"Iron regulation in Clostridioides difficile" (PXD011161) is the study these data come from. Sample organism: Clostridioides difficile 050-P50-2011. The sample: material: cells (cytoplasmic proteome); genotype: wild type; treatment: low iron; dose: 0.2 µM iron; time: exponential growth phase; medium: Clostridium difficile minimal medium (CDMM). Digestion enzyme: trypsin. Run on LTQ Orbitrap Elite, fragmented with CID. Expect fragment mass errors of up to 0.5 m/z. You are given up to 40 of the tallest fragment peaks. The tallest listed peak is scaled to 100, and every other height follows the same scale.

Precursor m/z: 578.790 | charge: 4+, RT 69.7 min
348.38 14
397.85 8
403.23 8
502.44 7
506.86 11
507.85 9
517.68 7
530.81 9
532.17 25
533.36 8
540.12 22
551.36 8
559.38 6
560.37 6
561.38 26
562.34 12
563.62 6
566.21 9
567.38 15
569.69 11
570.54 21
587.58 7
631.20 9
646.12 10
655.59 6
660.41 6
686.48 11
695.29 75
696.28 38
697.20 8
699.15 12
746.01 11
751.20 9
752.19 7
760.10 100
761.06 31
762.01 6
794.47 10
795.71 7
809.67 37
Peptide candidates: {"ILNRYDVEGISEEVYENAAK": 0.99}
Modifications: none | Formula: C101H158N26O36 | Calculated monoisotopic mass: 2311.1332 Da | Matched intensity: 61% | Bond coverage: 9 of 19 | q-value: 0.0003 | Precursor neutral mass: 2311.131 Da
Fragment ions:
- y6^2, 348.38
- y7^2, 397.85
- y4, 403.23
- b8^2, 502.44
- b9^2, 530.81
- y5, 532.17
- y5 isotope, 533.36
- y10^2, 570.54
- b10^2, 587.58
- b11^2, 631.20
- y12^2, 655.59
- b5, 660.41
- b12-H2O^2, 686.48
- y6, 695.29
- y6 isotope, 696.28
- b13^2, 760.10
- y7, 794.47
- b14^2, 809.67